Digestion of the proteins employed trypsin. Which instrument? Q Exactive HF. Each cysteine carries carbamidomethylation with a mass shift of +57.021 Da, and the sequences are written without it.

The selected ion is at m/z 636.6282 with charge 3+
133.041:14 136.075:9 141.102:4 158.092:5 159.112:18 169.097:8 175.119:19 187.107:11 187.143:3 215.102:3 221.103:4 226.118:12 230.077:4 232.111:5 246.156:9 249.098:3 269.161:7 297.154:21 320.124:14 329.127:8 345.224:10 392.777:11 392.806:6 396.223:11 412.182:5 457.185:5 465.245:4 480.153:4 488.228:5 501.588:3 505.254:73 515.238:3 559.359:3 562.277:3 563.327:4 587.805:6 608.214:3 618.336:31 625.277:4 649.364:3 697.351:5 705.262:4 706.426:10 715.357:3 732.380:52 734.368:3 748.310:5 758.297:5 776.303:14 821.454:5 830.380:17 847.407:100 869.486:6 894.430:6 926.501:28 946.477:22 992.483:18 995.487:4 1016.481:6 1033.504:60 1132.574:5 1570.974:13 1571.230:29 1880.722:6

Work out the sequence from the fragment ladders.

Converting the precursor at m/z 636.6282 (3+) to neutral mass gives 1906.863 Da.

From the C-terminus, the y series, with water plus one proton (19.018) as its origin:
y1 175.119: +156.101 = R
y2 246.156: +71.037 = A
y3 345.224: +99.068 = V
y4 505.254: +160.030 = C(+57.02)
y5 618.336: +113.082 = L/I
y6 732.380: +114.044 = N
y7 847.407: +115.027 = D
y8 946.477: +99.070 = V
y9 1033.504: +87.027 = S
y10 1132.574: +99.070 = V
End of the y ladder to MH+: 775.30 = an unresolved gap

b ions read from the N-terminal end; the starting point is a proton (1.007):
b ion 320.124: +319.117 = an unresolved gap
b ion 480.153: +160.029 = C(+57.02)
b ion 705.262: +225.109 = a gap that may be P + Q (this step gives no order)
b ion 776.303: +71.041 = A

Together the steps give (319.117 Da)C(225.109 Da)AVSVDNLCVAR, with each open stretch written as its mass. Each L may be isoleucine.

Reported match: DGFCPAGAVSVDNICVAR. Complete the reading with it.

319.117 Da is DGF, whose residues add up to 319.117.
225.109 Da is PAG, whose residues add up to 225.111.
Total: 1906.867 Da calculated, 1906.863 Da from the precursor.

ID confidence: 99%
Interpreted peaks: {"y1": 175.119, "y2": 246.156, "y3": 345.224, "y4": 505.254, "y5": 618.336, "y6": 732.380, "y7": 847.407, "y8": 946.477, "y9": 1033.504, "y10": 1132.574, "b3": 320.124, "b4": 480.153, "b7": 705.262, "b8": 776.303, "y1-NH3": 158.092, "y4-NH3": 488.228, "y6-NH3": 715.357, "y7-NH3": 830.380, "y9-NH3": 1016.481, "b8-H2O": 758.297, "a8": 748.310, "int(PA-CO)": 141.102, "int(VS-CO)": 159.112, "int(PA)": 169.097, "int(VS)": 187.107, "int(VD)": 215.102, "int(PAG)": 226.118, "int(DN)": 230.077, "int(PAGA)": 297.154, "int(CPA)": 329.127, "int(PAGAV)": 396.223, "immonium C(cam)": 133.041}